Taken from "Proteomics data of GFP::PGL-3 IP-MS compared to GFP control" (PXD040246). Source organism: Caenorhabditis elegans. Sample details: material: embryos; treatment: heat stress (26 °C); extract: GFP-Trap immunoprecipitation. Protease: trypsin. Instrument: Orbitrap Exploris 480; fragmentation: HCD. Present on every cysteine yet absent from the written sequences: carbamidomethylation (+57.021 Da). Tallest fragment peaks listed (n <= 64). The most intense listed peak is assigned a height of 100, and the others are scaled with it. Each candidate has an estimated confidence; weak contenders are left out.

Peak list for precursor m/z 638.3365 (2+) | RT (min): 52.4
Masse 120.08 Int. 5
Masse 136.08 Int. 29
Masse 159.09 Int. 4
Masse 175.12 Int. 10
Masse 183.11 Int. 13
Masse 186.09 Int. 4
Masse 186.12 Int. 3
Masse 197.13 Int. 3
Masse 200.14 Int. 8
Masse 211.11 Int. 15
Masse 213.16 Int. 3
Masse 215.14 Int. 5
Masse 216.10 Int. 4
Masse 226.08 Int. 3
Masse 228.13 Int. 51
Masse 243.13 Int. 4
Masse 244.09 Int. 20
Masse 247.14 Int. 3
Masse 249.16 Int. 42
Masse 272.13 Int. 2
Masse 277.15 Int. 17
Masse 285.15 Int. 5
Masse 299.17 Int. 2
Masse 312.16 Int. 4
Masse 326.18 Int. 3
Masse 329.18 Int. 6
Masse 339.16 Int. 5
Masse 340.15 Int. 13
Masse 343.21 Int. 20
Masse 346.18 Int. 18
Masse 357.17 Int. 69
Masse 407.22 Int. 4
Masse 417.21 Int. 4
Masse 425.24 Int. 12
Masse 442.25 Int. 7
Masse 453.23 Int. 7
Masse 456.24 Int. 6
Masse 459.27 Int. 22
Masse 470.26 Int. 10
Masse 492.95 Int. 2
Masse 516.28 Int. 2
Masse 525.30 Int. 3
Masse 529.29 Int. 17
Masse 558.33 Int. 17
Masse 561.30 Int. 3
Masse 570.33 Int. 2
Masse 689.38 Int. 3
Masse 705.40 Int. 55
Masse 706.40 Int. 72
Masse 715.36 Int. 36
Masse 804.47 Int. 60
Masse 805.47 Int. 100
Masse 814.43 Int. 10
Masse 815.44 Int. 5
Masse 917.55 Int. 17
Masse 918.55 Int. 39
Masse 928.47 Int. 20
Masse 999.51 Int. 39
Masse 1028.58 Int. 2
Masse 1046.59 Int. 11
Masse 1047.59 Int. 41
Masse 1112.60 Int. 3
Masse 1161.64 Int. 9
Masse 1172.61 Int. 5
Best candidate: YLANVWWPAR [99%]
PTMs: none; Precursor error: +1.9 ppm; Matched intensity: 25%; Cleavages seen: 8 of 9; Organism: Caenorhabditis elegans; Measured neutral mass: 1274.658 Da; Residues the ladder does not order: P8-A9
Fragment matches:
m/z 136.08: imm. Y
m/z 159.09: imm. W
m/z 175.12: y1
m/z 249.16: a2
m/z 277.15: b2
m/z 285.15: internal ANV
m/z 299.17: internal LAN
m/z 326.18: y3-NH3
m/z 343.21: y3
m/z 529.29: y4
m/z 561.30: b5
m/z 715.36: y5
m/z 814.43: y6
m/z 928.47: y7
m/z 999.51: y8
m/z 1112.60: y9